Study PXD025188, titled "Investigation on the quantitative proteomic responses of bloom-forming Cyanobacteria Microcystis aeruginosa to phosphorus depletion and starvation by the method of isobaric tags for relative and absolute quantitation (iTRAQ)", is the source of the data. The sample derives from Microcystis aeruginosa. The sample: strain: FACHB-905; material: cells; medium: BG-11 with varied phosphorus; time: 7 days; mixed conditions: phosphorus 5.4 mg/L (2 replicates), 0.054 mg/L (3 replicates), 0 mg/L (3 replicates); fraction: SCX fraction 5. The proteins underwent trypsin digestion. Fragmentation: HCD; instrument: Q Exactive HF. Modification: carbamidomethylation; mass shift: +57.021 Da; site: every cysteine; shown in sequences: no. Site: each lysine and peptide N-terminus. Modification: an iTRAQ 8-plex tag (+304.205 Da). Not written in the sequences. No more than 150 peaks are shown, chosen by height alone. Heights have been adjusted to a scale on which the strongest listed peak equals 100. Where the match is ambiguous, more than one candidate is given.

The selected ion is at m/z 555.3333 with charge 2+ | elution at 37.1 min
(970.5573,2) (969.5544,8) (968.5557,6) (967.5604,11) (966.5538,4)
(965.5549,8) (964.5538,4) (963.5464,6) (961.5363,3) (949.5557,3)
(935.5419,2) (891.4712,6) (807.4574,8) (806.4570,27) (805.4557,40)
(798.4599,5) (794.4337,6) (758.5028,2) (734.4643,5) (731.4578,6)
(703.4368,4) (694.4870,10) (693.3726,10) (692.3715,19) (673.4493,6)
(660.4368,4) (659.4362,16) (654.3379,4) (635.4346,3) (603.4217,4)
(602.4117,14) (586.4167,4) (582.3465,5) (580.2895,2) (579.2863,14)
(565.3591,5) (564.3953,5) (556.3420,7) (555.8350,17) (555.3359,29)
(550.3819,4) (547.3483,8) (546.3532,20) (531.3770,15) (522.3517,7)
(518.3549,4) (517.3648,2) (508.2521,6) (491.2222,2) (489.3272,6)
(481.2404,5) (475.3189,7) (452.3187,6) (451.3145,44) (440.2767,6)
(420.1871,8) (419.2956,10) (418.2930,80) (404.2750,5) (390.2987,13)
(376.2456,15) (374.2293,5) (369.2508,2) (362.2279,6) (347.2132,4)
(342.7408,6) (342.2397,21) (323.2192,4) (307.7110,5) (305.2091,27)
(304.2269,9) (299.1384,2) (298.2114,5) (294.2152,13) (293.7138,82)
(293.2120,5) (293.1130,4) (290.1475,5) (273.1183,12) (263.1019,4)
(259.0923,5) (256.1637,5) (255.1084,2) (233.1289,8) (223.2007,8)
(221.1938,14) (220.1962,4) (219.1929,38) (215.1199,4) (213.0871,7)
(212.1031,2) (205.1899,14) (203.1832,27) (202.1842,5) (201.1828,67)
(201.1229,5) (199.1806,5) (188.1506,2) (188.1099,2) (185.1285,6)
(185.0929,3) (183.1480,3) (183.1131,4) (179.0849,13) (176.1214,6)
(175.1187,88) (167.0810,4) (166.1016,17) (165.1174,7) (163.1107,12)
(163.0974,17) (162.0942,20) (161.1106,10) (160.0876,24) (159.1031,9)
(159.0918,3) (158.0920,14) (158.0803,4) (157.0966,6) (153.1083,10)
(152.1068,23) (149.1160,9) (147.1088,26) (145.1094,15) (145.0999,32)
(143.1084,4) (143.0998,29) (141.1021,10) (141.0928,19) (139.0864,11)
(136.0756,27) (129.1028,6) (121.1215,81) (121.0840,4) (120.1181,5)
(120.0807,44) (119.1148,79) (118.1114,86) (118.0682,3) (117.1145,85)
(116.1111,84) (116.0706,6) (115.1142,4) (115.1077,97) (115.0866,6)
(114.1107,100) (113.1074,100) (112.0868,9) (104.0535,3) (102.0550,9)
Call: LLAAFDR
Posterior probability: 0.99
Close rivals: none
Calculated mass: 1108.6547 Da
Precursor mass error: -2.4 ppm
Matched intensity: 48%
Cleavages seen: 6 of 6
Source protein: Pentapeptide repeat-containing protein (MAE_19780, B0JXH3)
Position in protein: 3-9
Neutral mass: 1108.652 Da
Residues whose order the peaks leave open: none
Fragment ions: 175.1187 y1 +R, 290.1475 y2 +D, 508.2521 y4 +AF, 579.2863 y5 +A, 692.3715 y6 +L, 418.2930 b1 +L, 531.3770 b2 +L, 602.4117 b3 +A, 673.4493 b4 +A, 935.5419 b6 +FD, 158.0920 y1-NH3, 273.1183 y2-NH3, 420.1871 y3-NH3, 491.2222 y4-NH3, 390.2987 a1, 555.3359 p 2+, 256.1637 internal LAA, 112.0868 imm. R-NH3, 305.2091 whole tag, 113.1074 tag reporter, 114.1107 tag reporter, 115.1077 tag reporter, 115.1142 tag reporter, 116.1111 tag reporter, 117.1145 tag reporter, 118.1114 tag reporter, 119.1148 tag reporter, 120.1181 tag reporter, 121.1215 tag reporter, 176.1214 y1 isotope, 419.2956 b1 isotope, 555.8350 p 2+ isotope, 556.3420 p 2+ 2nd isotope, 580.2895 y5 isotope, 693.3726 y6 isotope